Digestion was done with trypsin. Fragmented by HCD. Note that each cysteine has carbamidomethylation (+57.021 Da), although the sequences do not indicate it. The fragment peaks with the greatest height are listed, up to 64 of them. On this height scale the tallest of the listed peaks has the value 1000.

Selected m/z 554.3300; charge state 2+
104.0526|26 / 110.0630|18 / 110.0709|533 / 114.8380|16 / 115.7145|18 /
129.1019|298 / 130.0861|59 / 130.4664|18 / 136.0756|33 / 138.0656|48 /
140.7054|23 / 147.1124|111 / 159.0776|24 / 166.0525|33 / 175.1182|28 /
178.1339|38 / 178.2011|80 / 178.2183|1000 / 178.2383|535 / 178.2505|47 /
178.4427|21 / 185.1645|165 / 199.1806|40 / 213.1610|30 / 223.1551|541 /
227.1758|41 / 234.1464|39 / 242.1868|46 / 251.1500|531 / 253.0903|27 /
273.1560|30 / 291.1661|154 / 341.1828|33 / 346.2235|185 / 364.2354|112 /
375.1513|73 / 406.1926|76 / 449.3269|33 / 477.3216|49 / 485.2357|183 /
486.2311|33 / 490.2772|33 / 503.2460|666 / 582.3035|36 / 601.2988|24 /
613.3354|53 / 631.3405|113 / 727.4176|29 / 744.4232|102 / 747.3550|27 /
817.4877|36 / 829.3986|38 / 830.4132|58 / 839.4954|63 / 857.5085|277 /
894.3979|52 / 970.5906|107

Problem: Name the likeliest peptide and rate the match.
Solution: HLILKPN[+0.9840]GSK
Certainty: 99%
Also possible: none

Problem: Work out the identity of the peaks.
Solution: 503.25 y5+, 223.16 a2+, 110.07 immonium H, 251.15 b2+, 129.10 y1-H2O+, 857.51 y8+, 346.22 b3-H2O+, 485.24 y5-H2O+, 291.17 y3+, 631.34 y6+, 364.24 b3+, 147.11 y1+, 970.59 y9+, 744.42 y7+, 406.19 y4+, 839.50 y8-H2O+, 130.09 y1-NH3+, 613.34 y6-H2O+, 477.32 b4+, 242.19 internal LK, 227.18 internal LI, 199.18 internal LI-CO, 234.15 y2+, 817.49 b7+, 341.18 internal KPN[+0.9840], 273.16 y3-H2O+

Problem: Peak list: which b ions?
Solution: b2, b3, b4 and b7.

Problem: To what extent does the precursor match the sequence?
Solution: Using the theoretical m/z of 554.3297, one obtains an error of +0.6 ppm.